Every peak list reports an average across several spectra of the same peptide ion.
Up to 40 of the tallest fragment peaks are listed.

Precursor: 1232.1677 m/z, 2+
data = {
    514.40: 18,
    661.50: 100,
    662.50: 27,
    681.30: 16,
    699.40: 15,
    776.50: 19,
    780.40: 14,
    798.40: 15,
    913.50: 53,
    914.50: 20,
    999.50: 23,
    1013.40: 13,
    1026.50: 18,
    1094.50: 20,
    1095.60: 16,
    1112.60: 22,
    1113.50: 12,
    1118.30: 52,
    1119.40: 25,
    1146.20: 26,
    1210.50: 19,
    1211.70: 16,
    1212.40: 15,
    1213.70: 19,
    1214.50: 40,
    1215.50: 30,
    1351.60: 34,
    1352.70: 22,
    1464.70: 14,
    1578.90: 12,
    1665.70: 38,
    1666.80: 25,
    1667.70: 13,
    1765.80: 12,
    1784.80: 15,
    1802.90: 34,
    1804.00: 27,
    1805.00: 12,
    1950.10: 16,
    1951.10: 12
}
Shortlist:
- EVPIFLVSNLDPLLHDFPELR (99%)
Explained intensity: 78% | Source protein: Immunity-related GTPase family M protein (Irgm, Q6AYC2) | Residues: 227-247 | Protein's organism: Rattus norvegicus
Fragment annotation:
y4 514.40
y5 661.50
y5 13C 662.50
b6-H2O 681.30
b6 699.40
y6 776.50
b7-H2O 780.40
b7 798.40
y7 913.50
y7 13C 914.50
b9 999.50
y17^2 1013.40
y8 1026.50
b10-H2O 1094.50
b10 1112.60
b10 13C 1113.50
y19^2 1118.30
b11-NH3 1210.50
b11-NH3 13C 1211.70
y11 1351.60
y11 13C 1352.70
y12 1464.70
y13 1578.90
y14 1665.70
y14 13C 1666.80
b16-H2O 1784.80
b16 1802.90
b16 13C 1804.00
b17 1950.10
b17 13C 1951.10

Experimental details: Species sampled: Rattus norvegicus. The method of fragmentation was CID. Fragments were measured at unit resolution, so match them within 0.5 m/z.